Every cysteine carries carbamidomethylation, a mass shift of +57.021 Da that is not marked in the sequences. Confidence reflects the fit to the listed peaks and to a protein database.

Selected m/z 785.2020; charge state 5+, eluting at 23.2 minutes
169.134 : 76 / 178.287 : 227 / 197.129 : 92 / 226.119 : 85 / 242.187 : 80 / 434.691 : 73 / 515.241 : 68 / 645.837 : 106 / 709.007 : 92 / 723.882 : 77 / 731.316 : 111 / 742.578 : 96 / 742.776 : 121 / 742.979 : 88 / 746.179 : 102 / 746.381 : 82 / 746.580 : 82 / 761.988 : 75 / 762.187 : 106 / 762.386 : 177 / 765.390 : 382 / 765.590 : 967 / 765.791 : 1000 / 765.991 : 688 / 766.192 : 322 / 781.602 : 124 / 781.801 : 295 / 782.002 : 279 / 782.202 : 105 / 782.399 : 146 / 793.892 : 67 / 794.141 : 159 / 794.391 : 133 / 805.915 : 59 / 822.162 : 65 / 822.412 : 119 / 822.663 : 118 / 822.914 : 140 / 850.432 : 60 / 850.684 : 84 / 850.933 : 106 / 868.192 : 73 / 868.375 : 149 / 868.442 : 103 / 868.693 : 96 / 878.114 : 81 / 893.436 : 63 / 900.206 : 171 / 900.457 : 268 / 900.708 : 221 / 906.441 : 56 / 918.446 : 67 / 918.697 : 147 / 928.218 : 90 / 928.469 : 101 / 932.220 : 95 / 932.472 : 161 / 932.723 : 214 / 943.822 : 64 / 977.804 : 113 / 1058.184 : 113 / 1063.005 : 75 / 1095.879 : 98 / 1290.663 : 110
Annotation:
515.241: y4
731.316: y6 +TD
868.375: y7 +H
434.691: y7^2
1290.663: y11
645.837: y11^2
723.882: y13^2 +GV
977.804: y26^3
1058.184: y29^3 +GAI
1095.879: y30^3 +L
765.390: y36^5
197.129: b2 +VP
878.114: b26^3
169.134: a2
781.602: prec-18^5
781.801: prec-17^5
765.590: y36^5+i
765.791: y36^5+2i
765.991: y36^5+3i
782.002: prec-17^5+i
782.202: prec-17^5+2i
782.399: prec-17^5+3i
Best candidate: VPQGAAILGAISGAHHVHQMAEHYGVPVILHTDHCAK, 0.90
PTMs: only the fixed ones | Formula: C173H269N53O48S2 | Source protein: Fructose-bisphosphate aldolase class 2 (fbaA, P0AB72) | Position in protein: 78-114 | Measured neutral mass: 3920.974 Da

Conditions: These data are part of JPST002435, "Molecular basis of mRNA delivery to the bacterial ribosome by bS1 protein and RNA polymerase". Organism(s): Escherichia coli. Recorded for this sample: fraction: peptide SEC fraction 5. Enzymatic digestion was performed using trypsin. Mass spectrometer: Orbitrap Fusion Lumos. Fragmentation method: HCD.